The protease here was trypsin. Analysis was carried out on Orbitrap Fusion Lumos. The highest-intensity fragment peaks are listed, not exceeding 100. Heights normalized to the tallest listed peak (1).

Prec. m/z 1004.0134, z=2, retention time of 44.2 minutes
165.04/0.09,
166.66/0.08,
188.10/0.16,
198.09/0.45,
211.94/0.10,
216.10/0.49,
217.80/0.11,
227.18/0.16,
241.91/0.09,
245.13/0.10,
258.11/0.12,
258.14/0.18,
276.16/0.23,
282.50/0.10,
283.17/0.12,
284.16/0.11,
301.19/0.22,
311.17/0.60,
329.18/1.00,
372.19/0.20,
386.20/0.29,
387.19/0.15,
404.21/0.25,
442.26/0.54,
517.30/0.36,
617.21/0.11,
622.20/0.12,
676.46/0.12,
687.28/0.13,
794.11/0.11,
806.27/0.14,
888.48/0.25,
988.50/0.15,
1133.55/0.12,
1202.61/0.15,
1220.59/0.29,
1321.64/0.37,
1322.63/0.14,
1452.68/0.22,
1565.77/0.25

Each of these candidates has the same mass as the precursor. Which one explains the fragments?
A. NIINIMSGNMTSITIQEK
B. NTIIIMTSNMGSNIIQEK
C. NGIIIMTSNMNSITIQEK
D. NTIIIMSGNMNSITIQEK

(B)

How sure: 99%
What each peak is: 329.18 = b3, 311.17 = b3-H2O, 442.26 = b4, 216.10 = b2, 198.09 = b2-H2O, 1321.64 = y12, 517.30 = y4, 386.20 = y3-H2O, 1220.59 = y11, 888.48 = y8, 404.21 = y3, 1565.77 = y14, 276.16 = y2, 301.19 = a3, 1452.68 = y13, 372.19 = int. GSNI, 258.14 = y2-H2O, 188.10 = a2, 227.18 = int. II, 988.50 = b9, 387.19 = y3-NH3, 258.11 = int. QE, 1133.55 = y10, 245.13 = int. IM